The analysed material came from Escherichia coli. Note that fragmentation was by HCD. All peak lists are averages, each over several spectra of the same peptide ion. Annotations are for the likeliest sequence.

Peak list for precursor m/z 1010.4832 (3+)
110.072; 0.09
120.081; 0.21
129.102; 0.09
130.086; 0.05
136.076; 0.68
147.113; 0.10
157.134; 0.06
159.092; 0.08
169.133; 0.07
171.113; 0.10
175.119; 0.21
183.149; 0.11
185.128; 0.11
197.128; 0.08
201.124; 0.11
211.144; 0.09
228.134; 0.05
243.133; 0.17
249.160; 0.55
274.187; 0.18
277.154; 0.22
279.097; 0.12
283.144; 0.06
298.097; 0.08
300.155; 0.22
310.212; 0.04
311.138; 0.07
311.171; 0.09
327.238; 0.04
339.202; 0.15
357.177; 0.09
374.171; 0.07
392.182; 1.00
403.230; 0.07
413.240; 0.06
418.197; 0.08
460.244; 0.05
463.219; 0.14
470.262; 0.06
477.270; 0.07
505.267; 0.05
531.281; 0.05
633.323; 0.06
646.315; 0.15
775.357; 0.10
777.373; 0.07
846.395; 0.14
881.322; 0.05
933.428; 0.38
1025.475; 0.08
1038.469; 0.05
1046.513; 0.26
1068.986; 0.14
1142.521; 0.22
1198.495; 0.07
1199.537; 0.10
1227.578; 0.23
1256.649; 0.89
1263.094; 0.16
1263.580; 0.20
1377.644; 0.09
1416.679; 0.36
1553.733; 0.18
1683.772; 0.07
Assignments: y1 +R 175.119 | y2 +V 274.187 | y3 +E 403.230 | y5 +NE 646.315 | y6 +E 775.357 | y7 +A 846.395 | y8 +S 933.428 | y9 +L 1046.513 | y11 +PI 1256.649 | y12 +C(cam) 1416.679 | y13 +H 1553.733 | y13^2+ 777.373 | y17^2+ 1025.475 | y18^2+ +S 1068.986 | y19^2+ +F 1142.521 | y21^2+ +GL 1227.578 | y22^2+ +A 1263.094 | b2 +LY 277.154 | b3 +D 392.182 | b4 +L 505.267 | b6 +AG 633.323 | b3-18 374.171 | a2 249.160 | a4 477.270 | int LA-28 157.134 | int GL 171.113 | int PI-28 183.149 | int LA 185.128 | int LS 201.124 | int PI 211.144 | int YD 279.097 | int FY-28 283.144 | int HC(cam) 298.097 | int DLA 300.155 | int FY 311.138 | int DLAG 357.177 | int YDLA 463.219 | H immonium 110.072 | F immonium 120.081 | Y immonium 136.076 | y22^2+ iso1 1263.580
Call: LYDLAGLFSGFYEHC(cam)PILSAENEEVR
Match probability: 0.99
Monoisotopic mass: 3028.4277 Da
Intensity explained: 83%
Cleavages seen: 19 of 25
From protein: Arginine--tRNA ligase (argS, P11875)
Position in protein: 523-548
Taxon: Escherichia coli
Order not fixed by the main ion series: L1-Y2, G10-E13, P16-I17, N22-E23